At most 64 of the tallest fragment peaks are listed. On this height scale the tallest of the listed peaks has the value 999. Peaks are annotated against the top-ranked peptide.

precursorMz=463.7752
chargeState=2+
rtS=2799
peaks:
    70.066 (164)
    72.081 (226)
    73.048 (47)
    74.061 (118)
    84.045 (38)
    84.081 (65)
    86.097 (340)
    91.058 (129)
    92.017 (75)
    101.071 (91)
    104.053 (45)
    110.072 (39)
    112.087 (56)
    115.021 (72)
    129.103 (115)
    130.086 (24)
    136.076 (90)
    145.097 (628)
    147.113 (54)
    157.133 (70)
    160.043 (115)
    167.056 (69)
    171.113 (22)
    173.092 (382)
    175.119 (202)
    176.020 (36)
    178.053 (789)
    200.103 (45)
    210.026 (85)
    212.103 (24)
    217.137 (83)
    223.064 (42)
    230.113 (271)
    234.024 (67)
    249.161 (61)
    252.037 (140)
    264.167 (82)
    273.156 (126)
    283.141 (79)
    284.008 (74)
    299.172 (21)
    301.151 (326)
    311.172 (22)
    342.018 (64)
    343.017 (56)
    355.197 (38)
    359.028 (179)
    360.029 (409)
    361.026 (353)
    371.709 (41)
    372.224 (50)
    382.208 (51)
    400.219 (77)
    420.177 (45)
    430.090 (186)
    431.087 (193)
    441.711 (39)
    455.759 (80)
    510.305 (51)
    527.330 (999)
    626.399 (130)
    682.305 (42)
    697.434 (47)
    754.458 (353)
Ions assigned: 175.119 [y1 +R], 527.330 [y5], 264.167 [y5²⁺], 626.399 [y6 +V], 697.434 [y7 +A], 754.458 [y8 +G], 173.092 [b2 +TA], 230.113 [b3 +G], 301.151 [b4 +A], 400.219 [b5 +V], 510.305 [y5-NH3], 212.103 [b3-H2O], 283.141 [b4-H2O], 382.208 [b5-H2O], 74.061 [a1], 145.097 [a2], 273.156 [a4], 372.224 [a5], 171.113 [int AV], 200.103 [int AGA], 299.172 [int AGAV], 70.066 [imm. P], 72.081 [imm. V], 86.097 [imm. L/I], 112.087 [imm. R-NH3]
Peptide call: TAGAVPIAAR, high
Theoretical neutral mass: 925.5345 Da; Precursor mass error: +1.4 ppm; Protein: Phospholipid/glycerol acyltransferase domain-containing protein (PA3267, Q9HYX4); Residues: 500-509; Order taken from the database: T1-A2, P6-A9

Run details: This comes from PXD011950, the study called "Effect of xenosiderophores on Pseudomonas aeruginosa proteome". The sample is from Pseudomonas aeruginosa PAO1. The study asks how Pseudomonas aeruginosa changes its proteome when it senses siderophores made by other microbes (xenosiderophores). PAO1 was grown under iron starvation with or without different xenosiderophores, and cell lysates were analysed by shotgun proteomics in biological triplicates. Sample details: strain: PAO1; material: cell lysate; medium: iron-starvation medium. Proteins were proteolysed with trypsin. Spectra were acquired on Q Exactive.